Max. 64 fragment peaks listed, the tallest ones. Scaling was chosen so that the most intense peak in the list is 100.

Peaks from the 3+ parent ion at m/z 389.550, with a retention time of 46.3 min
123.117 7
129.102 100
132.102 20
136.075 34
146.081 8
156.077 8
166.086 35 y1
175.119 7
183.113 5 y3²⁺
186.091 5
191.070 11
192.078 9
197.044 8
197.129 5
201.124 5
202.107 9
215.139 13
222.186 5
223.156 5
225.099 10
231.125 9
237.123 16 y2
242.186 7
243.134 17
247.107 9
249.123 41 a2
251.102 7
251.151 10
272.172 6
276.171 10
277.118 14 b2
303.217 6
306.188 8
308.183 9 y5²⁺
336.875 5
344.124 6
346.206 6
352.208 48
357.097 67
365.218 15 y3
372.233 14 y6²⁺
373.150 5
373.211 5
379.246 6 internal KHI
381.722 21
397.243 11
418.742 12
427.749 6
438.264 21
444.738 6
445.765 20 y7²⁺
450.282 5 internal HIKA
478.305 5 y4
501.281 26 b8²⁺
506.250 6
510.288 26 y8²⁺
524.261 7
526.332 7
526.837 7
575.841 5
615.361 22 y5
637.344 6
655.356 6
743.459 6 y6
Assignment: FEFKHIKAF - confident, 99%
PTMs: none; Chemical formula: C59H83N13O12; Calculated mass: 1165.6284 Da; Explained intensity: 30%; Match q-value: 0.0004; Protein's organism: Homo sapiens; Measured neutral mass: 1165.628 Da; Order taken from the database: none

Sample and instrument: The sample material stems from Homo sapiens. Conditions of this sample: strain: LP-1; material: cell line MHC class I immunopeptides; extract: sequential acetonitrile elution (mix). Which protease was used? None; the peptides were measured undigested. Setup: Q Exactive, HCD.